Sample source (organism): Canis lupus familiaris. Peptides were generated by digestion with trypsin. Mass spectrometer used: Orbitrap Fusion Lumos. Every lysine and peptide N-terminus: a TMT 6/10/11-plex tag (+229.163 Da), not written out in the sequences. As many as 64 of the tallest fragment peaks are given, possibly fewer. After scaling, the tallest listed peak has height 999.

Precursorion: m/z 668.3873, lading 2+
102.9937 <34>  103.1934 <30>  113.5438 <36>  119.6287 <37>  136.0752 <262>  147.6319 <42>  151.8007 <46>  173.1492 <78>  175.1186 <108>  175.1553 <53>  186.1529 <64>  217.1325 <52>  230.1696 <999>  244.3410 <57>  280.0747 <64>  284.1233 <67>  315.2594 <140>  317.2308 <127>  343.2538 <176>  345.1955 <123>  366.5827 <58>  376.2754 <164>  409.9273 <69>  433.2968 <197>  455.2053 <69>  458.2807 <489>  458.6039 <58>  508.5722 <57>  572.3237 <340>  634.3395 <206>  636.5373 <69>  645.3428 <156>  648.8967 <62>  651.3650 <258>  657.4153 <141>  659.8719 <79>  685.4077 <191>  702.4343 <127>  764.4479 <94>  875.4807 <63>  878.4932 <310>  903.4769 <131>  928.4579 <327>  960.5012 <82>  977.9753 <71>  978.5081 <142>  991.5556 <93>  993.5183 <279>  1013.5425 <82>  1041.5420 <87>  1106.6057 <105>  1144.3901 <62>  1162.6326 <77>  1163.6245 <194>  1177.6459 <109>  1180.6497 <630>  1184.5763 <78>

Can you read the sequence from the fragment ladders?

Taking the precursor at m/z 668.3873 with its charge of 2+, we get a neutral mass of 1334.760 Da.

y series, read from the C-terminus, beginning at water plus a proton (19.018):
y1 376.2754: +357.2576 = K(+229.16)
y2 433.2968: +57.0214 = G
y? 651.3650: +218.0682 = a gap consistent with A + M(+15.99), or M + S
y? 764.4479: +113.0829 = L/I
y? 878.4932: +114.0453 = N
y? 993.5183: +115.0251 = D
Difference between MH+ and the last y ion: 342.25 = L/I with the terminal +229.16

The b ladder begins at 1.007 (a proton) and is read from the N-terminus:
b1 343.2538: +342.2465 = L/I with the terminal +229.16
b2 458.2807: +115.0269 = D
b3 572.3237: +114.0430 = N
b4 685.4077: +113.0840 = L/I
b? 903.4769: +218.0692 = a gap consistent with A + M(+15.99), or M + S
b? 960.5012: +57.0243 = G
Between the last b ion and the whole peptide (MH+ - H2O): 357.26 = K(+229.16)

Partial sequence: LDNL[218.0692 Da]GK. Read L as L or I.

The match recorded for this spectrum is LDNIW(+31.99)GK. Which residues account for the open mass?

Gap 218.0692 -> W(+31.99) (218.069)
The peptide's calculated mass is 1334.760 Da.

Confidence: 90%
Ion assignments: y1 +K = 376.2754, y2 +G = 433.2968, y3 +W(+31.99) = 651.3650, y4 +I = 764.4479, y5 +N = 878.4932, y6 +D = 993.5183, b1 +L = 343.2538, b2 +D = 458.2807, b3 +N = 572.3237, b4 +I = 685.4077, b5 +W(+31.99) = 903.4769, b6 +G = 960.5012, y3-NH3 = 634.3395, a1 = 315.2594, a4 = 657.4153, a5 = 875.4807, p-NH3 2+ = 659.8719, cleaved tag = 230.1696